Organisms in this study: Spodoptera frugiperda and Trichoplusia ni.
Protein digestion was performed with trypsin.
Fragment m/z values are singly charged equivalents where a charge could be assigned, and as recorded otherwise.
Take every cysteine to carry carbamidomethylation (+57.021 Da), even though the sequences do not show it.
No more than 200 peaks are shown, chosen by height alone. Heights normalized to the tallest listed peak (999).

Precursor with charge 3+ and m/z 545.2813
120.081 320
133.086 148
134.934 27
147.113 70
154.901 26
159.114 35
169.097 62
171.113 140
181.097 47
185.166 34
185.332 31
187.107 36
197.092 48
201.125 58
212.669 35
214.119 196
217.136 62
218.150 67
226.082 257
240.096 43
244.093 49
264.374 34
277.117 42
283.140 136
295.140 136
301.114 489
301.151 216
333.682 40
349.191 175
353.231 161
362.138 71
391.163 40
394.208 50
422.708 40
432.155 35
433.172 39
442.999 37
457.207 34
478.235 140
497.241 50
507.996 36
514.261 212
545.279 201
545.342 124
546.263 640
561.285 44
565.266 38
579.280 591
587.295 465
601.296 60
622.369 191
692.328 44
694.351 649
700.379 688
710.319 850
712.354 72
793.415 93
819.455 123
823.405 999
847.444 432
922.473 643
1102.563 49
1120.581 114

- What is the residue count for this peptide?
  15 residues long.

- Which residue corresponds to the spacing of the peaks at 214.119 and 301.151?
  Here the gap is 87.032, a match for serine (S) with its residue mass of 87.032.

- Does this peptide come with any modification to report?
  No.

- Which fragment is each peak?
  147.113 y1 +K
218.150 y2 +A
349.191 y3 +M
478.235 y4 +E
579.280 y5 +T
710.319 y6 +M
823.405 y7 +I
922.473 y8 +V
1120.581 y10 +PT
214.119 b2 +VN
301.151 b3 +S
514.261 b5 +VN
201.125 y2-NH3
1102.563 y10-H2O
197.092 b2-NH3
283.140 b3-H2O
497.241 b5-NH3
694.351 b7-H2O
793.415 b8-H2O
545.279 precursor 3+
159.114 int. SV-CO
169.097 int. SV-H2O
187.107 int. SV
362.138 int. MTE
433.172 int. TEMA

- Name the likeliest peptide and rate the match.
  VNSVNPTVIMTEMAK, 99%

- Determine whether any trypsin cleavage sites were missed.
  No missed cleavages.

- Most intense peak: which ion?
  m/z 823.405 represents y7, namely the last 7 residues (IMTEMAK), charge 1+.

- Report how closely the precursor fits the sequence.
  Computed m/z 545.2811, giving +0.3 ppm error.